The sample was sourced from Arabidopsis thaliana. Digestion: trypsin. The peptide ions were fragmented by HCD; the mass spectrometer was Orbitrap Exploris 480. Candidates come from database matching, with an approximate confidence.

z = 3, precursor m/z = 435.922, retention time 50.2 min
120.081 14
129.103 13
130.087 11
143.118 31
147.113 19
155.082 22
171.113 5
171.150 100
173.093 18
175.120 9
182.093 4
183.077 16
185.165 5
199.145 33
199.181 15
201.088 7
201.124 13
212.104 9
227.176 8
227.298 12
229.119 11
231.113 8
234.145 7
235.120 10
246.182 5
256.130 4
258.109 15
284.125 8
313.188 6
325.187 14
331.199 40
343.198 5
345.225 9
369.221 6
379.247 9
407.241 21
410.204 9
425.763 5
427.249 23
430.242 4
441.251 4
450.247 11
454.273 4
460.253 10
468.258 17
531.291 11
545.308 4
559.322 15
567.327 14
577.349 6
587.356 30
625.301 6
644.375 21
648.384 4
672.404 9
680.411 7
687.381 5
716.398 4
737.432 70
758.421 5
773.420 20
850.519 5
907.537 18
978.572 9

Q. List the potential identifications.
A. {"VVEAGIGLVHPSK": "secure"}

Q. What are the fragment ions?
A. {"129.103": "y1-H2O", "130.087": "y1-NH3", "143.118": "internal-GI-CO", "147.113": "y1", "171.113": "internal-GI", "171.150": "a2", "173.093": "internal-EA-CO", "183.077": "internal-EA-H2O", "199.145": "b2", "201.088": "internal-EA", "201.124": "internal-VE-CO", "229.119": "internal-VE", "234.145": "y2", "235.120": "internal-HP", "258.109": "internal-EAG", "313.188": "y3-H2O", "331.199": "y3", "369.221": "y7 2+", "407.241": "internal-GLVH", "425.763": "y8 2+", "450.247": "y4-H2O", "454.273": "y9 2+", "468.258": "y4", "545.308": "y11-H2O 2+", "567.327": "y5", "680.411": "y6", "737.432": "y7", "850.519": "y8", "907.537": "y9", "978.572": "y10"}

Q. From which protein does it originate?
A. Probable galactinol--sucrose galactosyltransferase 4 (RFS4, Q9SYJ4), residues 462 to 474 (other genes whose proteins hold it: 3).

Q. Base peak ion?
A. m/z 171.150 is labelled a2, which refers to the first 2 residues (VV), charge 1+, minus CO.

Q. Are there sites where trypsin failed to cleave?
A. None.

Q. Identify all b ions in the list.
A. b2.